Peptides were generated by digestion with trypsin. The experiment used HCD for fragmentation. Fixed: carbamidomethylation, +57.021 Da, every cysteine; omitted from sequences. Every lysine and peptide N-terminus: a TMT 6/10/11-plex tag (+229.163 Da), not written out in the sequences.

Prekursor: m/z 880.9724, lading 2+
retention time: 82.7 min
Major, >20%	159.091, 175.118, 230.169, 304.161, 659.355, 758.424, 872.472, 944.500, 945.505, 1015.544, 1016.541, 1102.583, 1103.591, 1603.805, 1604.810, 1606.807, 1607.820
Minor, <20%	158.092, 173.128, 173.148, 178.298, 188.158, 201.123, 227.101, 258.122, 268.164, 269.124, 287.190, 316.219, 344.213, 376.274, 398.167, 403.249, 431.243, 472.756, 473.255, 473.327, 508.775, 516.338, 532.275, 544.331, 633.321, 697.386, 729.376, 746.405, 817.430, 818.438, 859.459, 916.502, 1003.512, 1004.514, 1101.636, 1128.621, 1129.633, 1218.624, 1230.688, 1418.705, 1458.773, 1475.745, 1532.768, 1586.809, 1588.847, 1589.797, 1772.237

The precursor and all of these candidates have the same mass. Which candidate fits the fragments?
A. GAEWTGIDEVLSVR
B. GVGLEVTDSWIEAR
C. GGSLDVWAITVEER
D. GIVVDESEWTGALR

Answer: C

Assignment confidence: confident
Ions assigned:
- y1, 175.118
- y2, 304.161
- y4, 532.275
- y5, 633.321
- y6, 746.405
- y7, 817.430
- y8, 1003.512
- y9, 1102.583
- b1, 287.190
- b2, 344.213
- b3, 431.243
- b4, 544.331
- b5, 659.355
- b6, 758.424
- b7, 944.500
- b8, 1015.544
- b9, 1128.621
- b13, 1586.809
- y1-NH3, 158.092
- y6-NH3, 729.376
- a2, 316.219
- a3, 403.249
- a7, 916.502
- prec-NH3^2, 872.472
- internal SL-CO, 173.128
- internal SL, 201.123
- internal WA, 258.122
- imm. W, 159.091
- cleaved tag, 230.169
- y8 isotope, 1004.514